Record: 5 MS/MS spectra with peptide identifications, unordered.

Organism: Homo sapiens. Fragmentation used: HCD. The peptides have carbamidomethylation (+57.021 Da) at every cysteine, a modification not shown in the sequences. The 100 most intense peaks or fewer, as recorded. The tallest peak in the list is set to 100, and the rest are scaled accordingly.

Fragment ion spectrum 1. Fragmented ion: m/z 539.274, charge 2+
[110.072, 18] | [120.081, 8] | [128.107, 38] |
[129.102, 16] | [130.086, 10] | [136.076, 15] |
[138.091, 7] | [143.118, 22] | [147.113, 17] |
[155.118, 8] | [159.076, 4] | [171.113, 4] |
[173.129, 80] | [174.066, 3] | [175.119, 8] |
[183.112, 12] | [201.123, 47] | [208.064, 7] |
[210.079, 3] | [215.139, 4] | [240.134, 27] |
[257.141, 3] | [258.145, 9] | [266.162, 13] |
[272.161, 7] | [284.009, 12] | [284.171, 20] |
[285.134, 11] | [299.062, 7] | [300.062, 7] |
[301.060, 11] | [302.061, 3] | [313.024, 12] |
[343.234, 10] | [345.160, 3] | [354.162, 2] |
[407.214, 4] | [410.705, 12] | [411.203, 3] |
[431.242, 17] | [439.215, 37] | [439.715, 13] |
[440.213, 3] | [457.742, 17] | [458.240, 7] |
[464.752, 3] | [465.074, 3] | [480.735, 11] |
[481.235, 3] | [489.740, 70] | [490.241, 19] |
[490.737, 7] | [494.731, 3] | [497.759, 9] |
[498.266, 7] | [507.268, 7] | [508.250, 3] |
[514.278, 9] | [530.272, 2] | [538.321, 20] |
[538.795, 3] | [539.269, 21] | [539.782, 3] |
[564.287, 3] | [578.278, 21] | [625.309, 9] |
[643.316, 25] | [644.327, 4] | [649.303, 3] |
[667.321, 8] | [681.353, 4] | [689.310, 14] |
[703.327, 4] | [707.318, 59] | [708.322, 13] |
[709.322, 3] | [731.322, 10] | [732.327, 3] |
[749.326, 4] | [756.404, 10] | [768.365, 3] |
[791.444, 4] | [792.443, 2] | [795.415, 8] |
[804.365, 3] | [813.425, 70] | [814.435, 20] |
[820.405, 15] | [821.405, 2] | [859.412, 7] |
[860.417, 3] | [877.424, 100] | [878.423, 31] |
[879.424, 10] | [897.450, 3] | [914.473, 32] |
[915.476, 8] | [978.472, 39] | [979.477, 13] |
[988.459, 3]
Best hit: VTGIEM[+15.9949]FHK - 99%
Modified residues: oxidation on M6
Matched intensity: 77%
Backbone bonds with an ion: 8 of 8
Precursor neutral mass: 1076.533 Da
Peak labels: imm. H = 110.072 | imm. F = 120.081 | y1-H2O = 129.102 | y1-NH3 = 130.086 | internal GI-CO = 143.118 | y1 = 147.113 | internal TG = 159.076 | internal GI = 171.113 | a2 = 173.129 | b2-H2O = 183.112 | b2 = 201.123 | b3-H2O = 240.134 | internal FH-CO = 257.141 | b3 = 258.145 | y2-H2O = 266.162 | internal TGI = 272.161 | y2 = 284.171 | internal FH = 285.134 | y5-H2O++ = 345.160 | y5++ = 354.162 | y7-CH4SO++ = 407.214 | y6++ = 410.705 | y6++ 13C = 411.203 | y3 = 431.242 | y7++ = 439.215 | y7++ 13C = 439.715 | y7++ 13C2 = 440.213 | y8-CH4SO++ = 457.742 | y8-CH4SO++ 13C = 458.240 | y8-H2O++ = 480.735 | y8-H2O++ 13C = 481.235 | y8++ = 489.740 | y8++ 13C = 490.241 | y4-CH4SO = 514.278 | prec-H2O++ = 530.272 | y4 = 578.278 | y5-CH4SO = 643.316 | y5-H2O = 689.310 | y5 = 707.318 | y5 13C = 708.322 | y5 13C2 = 709.322 | y6-CH4SO = 756.404 | y7-CH4SO = 813.425 | y7-CH4SO 13C = 814.435 | y6 = 820.405 | y6 13C = 821.405 | y7-H2O = 859.412 | y7-H2O 13C = 860.417 | y7 = 877.424 | y7 13C = 878.423 | y7 13C2 = 879.424 | y8-CH4SO = 914.473 | y8-CH4SO 13C = 915.476 | y8 = 978.472 | y8 13C = 979.477

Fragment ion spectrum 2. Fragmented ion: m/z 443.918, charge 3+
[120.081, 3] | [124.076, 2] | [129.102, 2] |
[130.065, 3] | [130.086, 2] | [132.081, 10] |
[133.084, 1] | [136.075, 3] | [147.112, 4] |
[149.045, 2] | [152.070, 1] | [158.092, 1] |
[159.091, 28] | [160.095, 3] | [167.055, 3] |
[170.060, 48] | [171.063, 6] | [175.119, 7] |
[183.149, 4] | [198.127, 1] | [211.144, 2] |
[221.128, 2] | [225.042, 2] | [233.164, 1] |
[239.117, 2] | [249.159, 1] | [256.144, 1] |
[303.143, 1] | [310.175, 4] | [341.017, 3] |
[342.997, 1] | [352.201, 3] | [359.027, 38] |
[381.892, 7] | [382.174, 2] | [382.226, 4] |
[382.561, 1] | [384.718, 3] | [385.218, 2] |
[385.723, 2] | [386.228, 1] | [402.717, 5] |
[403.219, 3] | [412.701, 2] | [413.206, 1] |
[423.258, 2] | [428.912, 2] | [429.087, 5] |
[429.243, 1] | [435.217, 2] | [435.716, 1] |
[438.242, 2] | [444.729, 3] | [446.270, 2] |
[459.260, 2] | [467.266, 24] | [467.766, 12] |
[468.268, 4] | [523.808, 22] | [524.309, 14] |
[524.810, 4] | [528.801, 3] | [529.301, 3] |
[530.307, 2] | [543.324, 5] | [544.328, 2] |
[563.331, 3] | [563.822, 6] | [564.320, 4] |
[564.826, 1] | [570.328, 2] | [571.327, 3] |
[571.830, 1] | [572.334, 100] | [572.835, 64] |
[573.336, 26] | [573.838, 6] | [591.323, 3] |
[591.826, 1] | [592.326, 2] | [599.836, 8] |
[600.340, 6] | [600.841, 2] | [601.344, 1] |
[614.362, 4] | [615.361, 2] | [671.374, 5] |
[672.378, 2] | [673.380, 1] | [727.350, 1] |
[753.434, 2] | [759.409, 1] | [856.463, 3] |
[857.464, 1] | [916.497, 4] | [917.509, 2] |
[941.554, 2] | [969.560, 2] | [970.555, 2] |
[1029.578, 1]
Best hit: WPLYRAPSALR - 99%
Modified residues: none
Matched intensity: 61%
Backbone bonds with an ion: 7 of 10
Precursor neutral mass: 1328.732 Da
Peak labels: imm. Y = 136.075 | y1-NH3 = 158.092 | imm. W = 159.091 | imm. W 13C = 160.095 | y1 = 175.119 | internal PL-CO = 183.149 | internal PL = 211.144 | a2 = 256.144 | y10+++ = 381.892 | y10+++ 13C = 382.226 | y10+++ 13C2 = 382.561 | prec-NH3+++ = 438.242 | y4 = 446.270 | y8++ = 467.266 | y8++ 13C = 467.766 | y8++ 13C2 = 468.268 | y9++ = 523.808 | y9++ 13C = 524.309 | y9++ 13C2 = 524.810 | internal PLYR = 530.307 | y5 = 543.324 | y5 13C = 544.328 | y10-H2O++ = 563.331 | y10-NH3++ = 563.822 | y10-NH3++ 13C = 564.320 | y10-NH3++ 13C2 = 564.826 | y10++ = 572.334 | y10++ 13C = 572.835 | y10++ 13C2 = 573.336 | y10++ 13C3 = 573.838 | internal PLYRA = 601.344 | y6 = 614.362 | y6 13C = 615.361 | y7-NH3 = 753.434 | y8-NH3 = 916.497 | y9-NH3 = 1029.578

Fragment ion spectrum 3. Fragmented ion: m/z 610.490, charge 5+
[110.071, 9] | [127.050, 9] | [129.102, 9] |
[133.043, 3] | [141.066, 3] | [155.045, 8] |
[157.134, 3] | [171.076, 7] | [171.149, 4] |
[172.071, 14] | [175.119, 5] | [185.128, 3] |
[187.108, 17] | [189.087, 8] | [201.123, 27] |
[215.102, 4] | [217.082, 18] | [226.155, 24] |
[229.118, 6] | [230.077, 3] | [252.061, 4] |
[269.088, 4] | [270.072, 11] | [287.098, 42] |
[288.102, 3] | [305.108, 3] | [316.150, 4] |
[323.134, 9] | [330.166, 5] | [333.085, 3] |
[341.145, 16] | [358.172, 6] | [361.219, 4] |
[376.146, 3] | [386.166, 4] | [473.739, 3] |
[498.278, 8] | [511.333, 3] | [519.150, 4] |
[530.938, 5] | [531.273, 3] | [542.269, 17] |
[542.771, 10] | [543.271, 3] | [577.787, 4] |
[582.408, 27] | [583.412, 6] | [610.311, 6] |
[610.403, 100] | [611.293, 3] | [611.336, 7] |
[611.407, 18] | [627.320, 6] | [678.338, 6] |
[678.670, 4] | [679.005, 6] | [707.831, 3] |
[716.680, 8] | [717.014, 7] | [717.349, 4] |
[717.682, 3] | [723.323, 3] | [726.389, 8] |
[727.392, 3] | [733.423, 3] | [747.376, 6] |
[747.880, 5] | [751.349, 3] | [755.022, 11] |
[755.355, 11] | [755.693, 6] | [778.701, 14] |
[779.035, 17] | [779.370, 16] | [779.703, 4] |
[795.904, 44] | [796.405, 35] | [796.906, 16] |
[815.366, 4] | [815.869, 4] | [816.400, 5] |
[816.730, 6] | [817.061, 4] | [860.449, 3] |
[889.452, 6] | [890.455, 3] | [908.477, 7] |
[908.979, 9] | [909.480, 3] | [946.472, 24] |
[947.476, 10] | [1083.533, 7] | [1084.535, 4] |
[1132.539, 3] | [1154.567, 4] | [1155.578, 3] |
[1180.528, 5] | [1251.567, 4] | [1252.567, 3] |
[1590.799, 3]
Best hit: GNDVTDIADDGCPKPPEIAHGYVEHSVR - 99%
Modified residues: only the fixed ones
Matched intensity: 69%
Backbone bonds with an ion: 20 of 27
Precursor neutral mass: 3047.414 Da
Peak labels: imm. H = 110.071 | imm. C(cam) = 133.043 | b2-NH3 = 155.045 | internal IA-CO = 157.134 | b2 = 172.071 | y1 = 175.119 | internal IA = 185.128 | internal SV = 187.108 | internal TD-CO = 189.087 | internal VT = 201.123 | internal DV = 215.102 | internal TD = 217.082 | internal PK = 226.155 | internal DI = 229.118 | internal ND = 230.077 | b3-H2O = 269.088 | b3-NH3 = 270.072 | b3 = 287.098 | b3 13C = 288.102 | internal DVT = 316.150 | internal TDI = 330.166 | internal DGC = 333.085 | a4 = 358.172 | y3 = 361.219 | b4 = 386.166 | y8++ = 473.739 | y4 = 498.278 | y14+++ = 530.938 | y14+++ 13C = 531.273 | y9++ = 542.269 | y9++ 13C = 542.771 | y9++ 13C2 = 543.271 | y10++ = 577.787 | y5 = 627.320 | y18+++ = 678.338 | y18+++ 13C = 678.670 | y18+++ 13C2 = 679.005 | y19+++ = 716.680 | y19+++ 13C = 717.014 | y19+++ 13C2 = 717.349 | y19+++ 13C3 = 717.682 | y6 = 726.389 | y6 13C = 727.392 | y13++ = 747.376 | y13++ 13C = 747.880 | y20+++ = 755.022 | y20+++ 13C = 755.355 | y20+++ 13C2 = 755.693 | y21+++ = 778.701 | y21+++ 13C = 779.035 | y21+++ 13C2 = 779.370 | y21+++ 13C3 = 779.703 | y14++ = 795.904 | y14++ 13C = 796.405 | y14++ 13C2 = 796.906 | y22+++ = 816.400 | y22+++ 13C = 816.730 | y22+++ 13C2 = 817.061 | y7 = 889.452 | y7 13C = 890.455 | y16++ = 908.477 | y16++ 13C = 908.979 | y16++ 13C2 = 909.480 | y8 = 946.472 | y8 13C = 947.476 | y9 = 1083.533 | y9 13C = 1084.535 | y10 = 1154.567 | y10 13C = 1155.578 | y14 = 1590.799

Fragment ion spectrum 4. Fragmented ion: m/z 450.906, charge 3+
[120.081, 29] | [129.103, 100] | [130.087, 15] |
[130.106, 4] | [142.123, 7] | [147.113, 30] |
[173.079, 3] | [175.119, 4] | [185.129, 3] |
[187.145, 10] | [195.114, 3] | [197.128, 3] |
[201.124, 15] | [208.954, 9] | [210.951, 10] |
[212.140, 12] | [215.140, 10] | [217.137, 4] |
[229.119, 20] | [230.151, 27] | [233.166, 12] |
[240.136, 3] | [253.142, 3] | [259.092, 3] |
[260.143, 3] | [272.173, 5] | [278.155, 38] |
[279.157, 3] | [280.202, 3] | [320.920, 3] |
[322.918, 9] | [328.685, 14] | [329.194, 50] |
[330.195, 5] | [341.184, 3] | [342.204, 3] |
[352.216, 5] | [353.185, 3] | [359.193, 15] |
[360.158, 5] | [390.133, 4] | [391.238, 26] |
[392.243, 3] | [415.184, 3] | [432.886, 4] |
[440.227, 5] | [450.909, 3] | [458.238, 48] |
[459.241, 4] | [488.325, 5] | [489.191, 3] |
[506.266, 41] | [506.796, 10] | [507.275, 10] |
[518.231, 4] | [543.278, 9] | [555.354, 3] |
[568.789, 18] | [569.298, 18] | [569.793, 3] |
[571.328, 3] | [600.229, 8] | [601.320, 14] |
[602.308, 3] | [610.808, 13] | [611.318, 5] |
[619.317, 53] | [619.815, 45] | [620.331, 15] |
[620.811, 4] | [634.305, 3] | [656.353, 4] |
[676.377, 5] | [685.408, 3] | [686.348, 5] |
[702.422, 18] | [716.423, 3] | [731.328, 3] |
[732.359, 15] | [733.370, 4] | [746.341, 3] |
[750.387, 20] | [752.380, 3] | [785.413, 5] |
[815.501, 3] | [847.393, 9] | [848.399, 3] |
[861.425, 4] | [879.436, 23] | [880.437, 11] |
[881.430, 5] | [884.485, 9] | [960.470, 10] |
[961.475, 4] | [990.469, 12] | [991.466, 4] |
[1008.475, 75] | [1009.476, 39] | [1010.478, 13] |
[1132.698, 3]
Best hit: ITKEEMLDIMK - 99%
Modified residues: none
Matched intensity: 64%
Backbone bonds with an ion: 10 of 10
Precursor neutral mass: 1349.696 Da
Peak labels: y1-H2O = 129.103 | y1-NH3 = 130.087 | y1-H2O 13C = 130.106 | y1 = 147.113 | a2 = 187.145 | b2-H2O = 197.128 | internal LD-CO = 201.124 | internal TK-H2O = 212.140 | b2 = 215.140 | internal LD = 229.119 | internal TK = 230.151 | internal EE = 259.092 | y2-H2O = 260.143 | y2 = 278.155 | y2 13C = 279.157 | internal TKE-H2O = 341.184 | internal LDI = 342.204 | internal TKE = 359.193 | internal MLD = 360.158 | internal EEM = 390.133 | y3 = 391.238 | y3 13C = 392.243 | y7++ = 440.227 | prec+++ = 450.909 | y4 = 506.266 | internal KEEM = 518.231 | y9++ = 568.789 | b5 = 601.320 | y10-NH3++ = 610.808 | y10++ = 619.317 | y10++ 13C = 619.815 | b6 = 732.359 | y6 = 750.387 | y7-H2O = 861.425 | y7 = 879.436 | y7 13C = 880.437 | b8 = 960.470 | b8 13C = 961.475 | y8-H2O = 990.469 | y8-H2O 13C = 991.466 | y8 = 1008.475 | y8 13C = 1009.476 | y8 13C2 = 1010.478

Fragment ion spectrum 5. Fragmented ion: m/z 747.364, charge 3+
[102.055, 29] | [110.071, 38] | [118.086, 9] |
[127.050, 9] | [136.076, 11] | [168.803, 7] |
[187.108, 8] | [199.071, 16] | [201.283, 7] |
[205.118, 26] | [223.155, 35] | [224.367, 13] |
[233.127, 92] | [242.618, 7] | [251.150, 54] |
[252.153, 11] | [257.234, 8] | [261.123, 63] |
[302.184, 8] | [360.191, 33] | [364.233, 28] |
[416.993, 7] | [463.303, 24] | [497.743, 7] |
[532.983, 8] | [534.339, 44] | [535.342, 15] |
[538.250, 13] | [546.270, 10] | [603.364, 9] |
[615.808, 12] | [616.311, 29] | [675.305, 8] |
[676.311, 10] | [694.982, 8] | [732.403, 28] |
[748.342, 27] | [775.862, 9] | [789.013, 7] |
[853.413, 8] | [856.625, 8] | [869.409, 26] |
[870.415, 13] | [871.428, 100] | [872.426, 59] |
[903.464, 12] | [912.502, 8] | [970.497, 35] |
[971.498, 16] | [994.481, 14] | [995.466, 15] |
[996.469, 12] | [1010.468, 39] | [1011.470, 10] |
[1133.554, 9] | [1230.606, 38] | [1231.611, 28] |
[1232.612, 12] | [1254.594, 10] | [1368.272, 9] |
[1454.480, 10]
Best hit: [+43.0058]-HIIVACEGSPYVPVHFDASV - 90%
Modified residues: carbamylation on the N-terminus
Matched intensity: 42%
Backbone bonds with an ion: 8 of 19
Precursor neutral mass: 2239.070 Da
Peak labels: imm. E = 102.055 | imm. H = 110.071 | y1 = 118.086 | imm. Y = 136.076 | y2-H2O = 187.108 | y2 = 205.118 | b6-H2O++ = 360.191 | y5 = 538.250 | y11++ = 615.808 | y6 = 675.305 | y8-H2O = 853.413 | y8 = 871.428 | y8 13C = 872.426 | y9 = 970.497 | y9 13C = 971.498 | b9 = 1010.468 | b9 13C = 1011.470 | y10 = 1133.554 | y11 = 1230.606 | y11 13C = 1231.611 | y11 13C2 = 1232.612